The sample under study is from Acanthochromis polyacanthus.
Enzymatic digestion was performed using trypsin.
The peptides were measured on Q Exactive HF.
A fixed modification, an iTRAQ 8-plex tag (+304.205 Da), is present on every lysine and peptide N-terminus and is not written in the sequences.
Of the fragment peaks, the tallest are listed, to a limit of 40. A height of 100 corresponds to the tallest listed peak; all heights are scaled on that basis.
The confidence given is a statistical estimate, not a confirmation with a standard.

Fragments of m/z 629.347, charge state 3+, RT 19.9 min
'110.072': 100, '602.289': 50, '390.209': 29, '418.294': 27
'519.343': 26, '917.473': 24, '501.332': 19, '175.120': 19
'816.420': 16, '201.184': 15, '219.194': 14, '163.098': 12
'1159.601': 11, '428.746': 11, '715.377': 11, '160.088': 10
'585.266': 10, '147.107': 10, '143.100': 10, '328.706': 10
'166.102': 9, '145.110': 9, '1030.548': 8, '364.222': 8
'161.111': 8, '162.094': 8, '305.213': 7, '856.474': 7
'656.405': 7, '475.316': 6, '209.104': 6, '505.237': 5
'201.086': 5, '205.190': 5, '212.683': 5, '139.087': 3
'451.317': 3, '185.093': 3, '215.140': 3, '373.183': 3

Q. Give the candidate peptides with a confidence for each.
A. LTHAEITTLPDNTR (prob. 99%)

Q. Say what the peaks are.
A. 110.072: H immonium; 175.120: y1; 201.086: AE internal; 209.104: HA internal; 215.140: IT internal; 305.213: tag ion; 328.706: b3++; 364.222: b4++; 373.183: y3-NH3; 390.209: y3; 418.294: b1; 428.746: b5++; 501.332: b2-H2O; 505.237: y4; 519.343: b2; 585.266: y5-NH3; 602.289: y5; 656.405: b3; 715.377: y6; 816.420: y7; 856.474: b5; 917.473: y8; 1030.548: y9; 1159.601: y10

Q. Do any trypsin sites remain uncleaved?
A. Zero.